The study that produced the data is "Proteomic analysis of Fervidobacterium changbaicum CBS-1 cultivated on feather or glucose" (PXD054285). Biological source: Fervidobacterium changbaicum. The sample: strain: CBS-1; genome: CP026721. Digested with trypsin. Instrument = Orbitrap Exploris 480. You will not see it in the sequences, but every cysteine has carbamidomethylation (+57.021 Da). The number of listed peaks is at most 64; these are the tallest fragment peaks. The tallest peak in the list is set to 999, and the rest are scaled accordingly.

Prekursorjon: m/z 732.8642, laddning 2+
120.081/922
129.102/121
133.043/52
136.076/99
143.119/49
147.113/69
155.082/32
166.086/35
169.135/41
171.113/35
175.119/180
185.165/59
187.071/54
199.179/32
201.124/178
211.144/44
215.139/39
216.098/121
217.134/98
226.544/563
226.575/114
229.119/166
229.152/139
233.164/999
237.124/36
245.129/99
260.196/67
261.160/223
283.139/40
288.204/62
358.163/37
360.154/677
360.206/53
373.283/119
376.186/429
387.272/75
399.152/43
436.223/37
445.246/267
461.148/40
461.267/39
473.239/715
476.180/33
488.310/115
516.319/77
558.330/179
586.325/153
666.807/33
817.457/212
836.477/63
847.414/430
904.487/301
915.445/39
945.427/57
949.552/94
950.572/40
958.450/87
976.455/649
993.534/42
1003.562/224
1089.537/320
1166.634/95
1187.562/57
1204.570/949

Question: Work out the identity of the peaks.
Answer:
y1: 175.119
y2: 288.204
y3: 387.272
y4: 516.319
y7: 847.414
y8: 976.455
y9: 1089.537
y10: 1204.570
b2: 261.160
b3: 376.186
y8-H2O: 958.450
a2: 233.164
int ID-CO: 201.124
int ID: 229.119
int DIE: 358.163
int EDSE: 461.148
F immonium: 120.081

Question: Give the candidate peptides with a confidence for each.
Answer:
#1 FIDIEDSEEVLR 99%

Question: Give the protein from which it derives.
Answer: Serine protease, ClpP class (CBS1_03340, A0ABX5QQY3), residues 69 to 80.

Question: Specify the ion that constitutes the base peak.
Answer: Assignment for m/z 233.164: a2, i.e. the first 2 residues (FI), charge 1+, minus CO.

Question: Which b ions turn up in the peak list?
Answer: b2 and b3.